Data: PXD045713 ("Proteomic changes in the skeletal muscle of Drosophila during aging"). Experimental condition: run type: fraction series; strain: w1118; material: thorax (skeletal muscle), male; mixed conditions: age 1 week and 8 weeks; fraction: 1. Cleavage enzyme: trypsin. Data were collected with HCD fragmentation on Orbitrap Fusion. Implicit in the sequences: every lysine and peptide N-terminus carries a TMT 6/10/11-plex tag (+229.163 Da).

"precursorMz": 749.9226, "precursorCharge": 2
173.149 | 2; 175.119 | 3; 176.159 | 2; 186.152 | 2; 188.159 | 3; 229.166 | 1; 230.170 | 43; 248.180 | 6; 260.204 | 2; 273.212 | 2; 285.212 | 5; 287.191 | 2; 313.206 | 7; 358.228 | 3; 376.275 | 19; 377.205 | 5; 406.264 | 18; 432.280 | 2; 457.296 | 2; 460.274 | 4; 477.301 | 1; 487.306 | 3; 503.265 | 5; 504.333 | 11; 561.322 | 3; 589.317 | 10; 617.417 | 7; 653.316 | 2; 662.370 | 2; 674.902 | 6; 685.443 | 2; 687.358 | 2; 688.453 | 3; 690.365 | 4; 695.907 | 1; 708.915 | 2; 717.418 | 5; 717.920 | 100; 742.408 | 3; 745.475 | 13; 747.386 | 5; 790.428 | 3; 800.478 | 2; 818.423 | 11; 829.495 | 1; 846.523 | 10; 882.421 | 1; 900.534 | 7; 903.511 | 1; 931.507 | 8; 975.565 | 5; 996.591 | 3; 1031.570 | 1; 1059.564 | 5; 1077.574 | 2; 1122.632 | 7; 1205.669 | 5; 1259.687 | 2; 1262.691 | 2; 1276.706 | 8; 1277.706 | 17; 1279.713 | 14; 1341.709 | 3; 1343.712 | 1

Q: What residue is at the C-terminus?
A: Lysine, i.e. K.

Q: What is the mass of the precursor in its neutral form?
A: 1497.831 Da. Working: subtract the proton mass 1.00728 from the m/z, then multiply by 2.

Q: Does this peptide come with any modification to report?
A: Yes, it bears oxidation on M1.

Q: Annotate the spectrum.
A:
376.275  y1 +K
504.333  y2 +Q
617.417  y3 +L
688.453  y4 +A
745.475  y5 +G
846.523  y6 +T
975.565  y7 +E
1122.632  y8 +F
377.205  b1 +M[Oxidation]
653.316  b3 +FE
882.421  b6 +TGA
487.306  y2-NH3
829.495  y6-NH3
460.274  b2-CH4SO
589.317  b3-CH4SO
690.365  b4-CH4SO
747.386  b5-CH4SO
818.423  b6-CH4SO
931.507  b7-CH4SO
1059.564  b8-CH4SO
717.920  p-CH4SO(2+)
230.170  whole tag

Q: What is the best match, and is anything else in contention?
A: M[Oxidation]FETGALQK
Conf.: very strong
Alternative assignments: none close